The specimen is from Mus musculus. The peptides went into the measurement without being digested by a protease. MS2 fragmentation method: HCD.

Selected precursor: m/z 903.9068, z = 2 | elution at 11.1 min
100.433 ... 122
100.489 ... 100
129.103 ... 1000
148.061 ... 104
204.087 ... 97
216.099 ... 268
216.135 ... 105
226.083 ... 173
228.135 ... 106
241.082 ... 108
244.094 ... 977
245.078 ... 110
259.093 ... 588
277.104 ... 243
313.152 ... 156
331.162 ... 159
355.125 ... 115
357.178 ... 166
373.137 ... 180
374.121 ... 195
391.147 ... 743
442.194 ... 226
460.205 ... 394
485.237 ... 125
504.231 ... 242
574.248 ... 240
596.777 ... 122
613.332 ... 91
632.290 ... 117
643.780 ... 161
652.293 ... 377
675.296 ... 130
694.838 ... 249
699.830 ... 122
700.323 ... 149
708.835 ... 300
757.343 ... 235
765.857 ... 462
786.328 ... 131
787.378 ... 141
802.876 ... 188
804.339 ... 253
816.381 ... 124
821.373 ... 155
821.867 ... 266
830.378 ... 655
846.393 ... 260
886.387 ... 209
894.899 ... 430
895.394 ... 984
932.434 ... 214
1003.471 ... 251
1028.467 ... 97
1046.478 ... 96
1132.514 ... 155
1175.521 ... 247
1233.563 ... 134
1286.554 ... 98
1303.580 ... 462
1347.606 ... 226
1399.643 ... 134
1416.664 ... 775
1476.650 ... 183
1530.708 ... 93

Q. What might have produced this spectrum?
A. DSKENTEKNEQINEE
Estimated probability: 0.99
Also possible: none close

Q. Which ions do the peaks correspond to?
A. 148.061 (y1 +E); 277.104 (y2 +E); 391.147 (y3 +N); 504.231 (y4 +I); 632.290 (y5 +Q); 1003.471 (y8 +KNE); 1132.514 (y9 +E); 1233.563 (y10 +T); 1347.606 (y11 +N); 1476.650 (y12 +E); 802.876 (y13++ +K); 846.393 (y14++ +S); 331.162 (b3 +DSK); 460.205 (b4 +E); 574.248 (b5 +N); 675.296 (b6 +T); 804.339 (b7 +E); 932.434 (b8 +K); 1046.478 (b9 +N); 1175.521 (b10 +E); 1303.580 (b11 +Q); 652.293 (b11++); 1416.664 (b12 +I); 708.835 (b12++); 1530.708 (b13 +N); 765.857 (b13++); 830.378 (b14++ +E); 259.093 (y2-H2O); 373.137 (y3-H2O); 374.121 (y3-NH3); 313.152 (b3-H2O); 442.194 (b4-H2O); 786.328 (b7-H2O); 1028.467 (b9-H2O); 1286.554 (b11-NH3); 643.780 (b11-NH3++); 1399.643 (b12-NH3); 699.830 (b12-H2O++); 700.323 (b12-NH3++); 757.343 (b13-NH3++); 821.373 (b14-H2O++); 821.867 (b14-NH3++); 894.899 (prec-H2O++); 895.394 (prec-NH3++); 216.099 (int(NT)); 216.135 (int(SK)); 226.083 (int(EN-H2O)); 228.135 (int(IN)); 244.094 (int(EN)); 357.178 (int(INE)); 485.237 (int(NEQI))

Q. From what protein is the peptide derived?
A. Secretogranin-2 (Scg2, Q03517), residues 269 to 283.